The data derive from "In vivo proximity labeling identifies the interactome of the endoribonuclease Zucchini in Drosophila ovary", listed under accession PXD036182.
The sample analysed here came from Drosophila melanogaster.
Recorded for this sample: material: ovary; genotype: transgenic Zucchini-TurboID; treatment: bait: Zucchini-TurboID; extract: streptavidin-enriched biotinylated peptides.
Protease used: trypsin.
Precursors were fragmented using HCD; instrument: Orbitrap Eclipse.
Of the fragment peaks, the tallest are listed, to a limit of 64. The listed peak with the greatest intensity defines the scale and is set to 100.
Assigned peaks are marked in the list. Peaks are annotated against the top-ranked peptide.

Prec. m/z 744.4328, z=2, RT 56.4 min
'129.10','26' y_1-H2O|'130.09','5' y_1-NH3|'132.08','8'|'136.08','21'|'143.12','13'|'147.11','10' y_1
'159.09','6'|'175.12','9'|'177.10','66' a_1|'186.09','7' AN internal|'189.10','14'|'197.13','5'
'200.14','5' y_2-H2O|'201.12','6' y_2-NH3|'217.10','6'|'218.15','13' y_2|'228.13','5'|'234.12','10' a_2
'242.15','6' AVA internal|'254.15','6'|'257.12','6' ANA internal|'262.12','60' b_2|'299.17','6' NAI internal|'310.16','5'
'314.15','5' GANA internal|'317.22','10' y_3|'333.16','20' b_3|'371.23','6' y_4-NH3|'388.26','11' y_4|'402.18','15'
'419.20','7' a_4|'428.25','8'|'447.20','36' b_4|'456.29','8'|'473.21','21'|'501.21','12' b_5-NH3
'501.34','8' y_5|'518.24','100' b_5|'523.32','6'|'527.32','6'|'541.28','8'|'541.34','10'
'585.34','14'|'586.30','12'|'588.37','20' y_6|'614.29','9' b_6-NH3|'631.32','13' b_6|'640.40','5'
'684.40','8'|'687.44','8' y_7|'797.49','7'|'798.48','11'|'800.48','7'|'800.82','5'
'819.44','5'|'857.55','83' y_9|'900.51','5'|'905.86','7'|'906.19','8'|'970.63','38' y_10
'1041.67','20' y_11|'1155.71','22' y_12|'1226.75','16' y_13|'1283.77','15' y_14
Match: (cam)-FGANAILGVSLAVAK
Estimated probability: 85%
Molecular formula: C68H114N18O19; Precursor error: +0.2 ppm; Share of listed intensity explained: 72%; Bonds covered: 13 of 14; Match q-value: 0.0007; From protein: Enolase (Eno, P15007); Position in protein: 173-187; Organism: Drosophila melanogaster; Measured neutral mass: 1486.851 Da; Order not shown by the fragments: L7-G8